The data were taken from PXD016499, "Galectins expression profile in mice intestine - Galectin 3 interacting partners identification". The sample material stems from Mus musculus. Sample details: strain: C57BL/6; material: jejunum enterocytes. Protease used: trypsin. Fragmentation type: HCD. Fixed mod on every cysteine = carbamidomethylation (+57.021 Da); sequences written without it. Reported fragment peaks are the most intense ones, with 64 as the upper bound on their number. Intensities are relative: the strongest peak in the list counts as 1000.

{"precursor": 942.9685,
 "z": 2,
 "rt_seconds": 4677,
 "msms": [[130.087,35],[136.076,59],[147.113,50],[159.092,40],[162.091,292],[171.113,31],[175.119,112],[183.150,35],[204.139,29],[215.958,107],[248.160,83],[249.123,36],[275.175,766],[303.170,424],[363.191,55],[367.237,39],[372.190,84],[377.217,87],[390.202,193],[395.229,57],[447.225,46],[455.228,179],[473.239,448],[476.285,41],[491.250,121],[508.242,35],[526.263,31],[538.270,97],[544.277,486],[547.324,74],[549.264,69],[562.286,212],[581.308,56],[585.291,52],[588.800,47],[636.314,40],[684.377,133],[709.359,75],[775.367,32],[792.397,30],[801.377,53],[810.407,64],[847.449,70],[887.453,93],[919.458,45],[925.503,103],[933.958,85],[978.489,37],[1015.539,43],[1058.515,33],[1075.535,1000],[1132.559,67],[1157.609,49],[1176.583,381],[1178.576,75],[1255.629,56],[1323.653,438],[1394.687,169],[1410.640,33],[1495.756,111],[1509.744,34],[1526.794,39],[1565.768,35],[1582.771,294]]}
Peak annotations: 175.12: y1 +R, 377.22: y3 +TT, 476.29: y4 +V, 547.32: y5 +A, 684.38: y6 +H, 847.45: y7 +Y, 978.49: y8 +M, 1075.54: y9 +P, 538.27: y9²⁺, 1176.58: y10 +T, 588.80: y10²⁺, 1323.65: y11 +F, 1394.69: y12 +A, 1495.76: y13 +T, 1582.77: y14 +S, 303.17: b2 +(+26.02)-IY, 390.20: b3 +S, 491.25: b4 +T, 562.29: b5 +A, 709.36: b6 +F, 810.41: b7 +T, 1058.52: y9-NH3, 1565.77: y14-NH3, 372.19: b3-H2O, 473.24: b4-H2O, 544.28: b5-H2O, 792.40: b7-H2O, 275.18: a2, 933.96: parent-H2O²⁺, 171.11: int. AV, 249.12: int. FT, 136.08: immonium Y
Candidate: (+26.02)-IYSTAFTPMYHAVTTR
Est. probability: 0.90
Also possible: none found
Modified residues: an acetaldehyde adduct on the N-terminus | Theoretical neutral mass: 1883.9240 Da | Precursor mass error: -0.8 ppm | Explained intensity: 75% | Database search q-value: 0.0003 | Measured neutral mass: 1883.922 Da | Stretches of unproven order: I1-Y2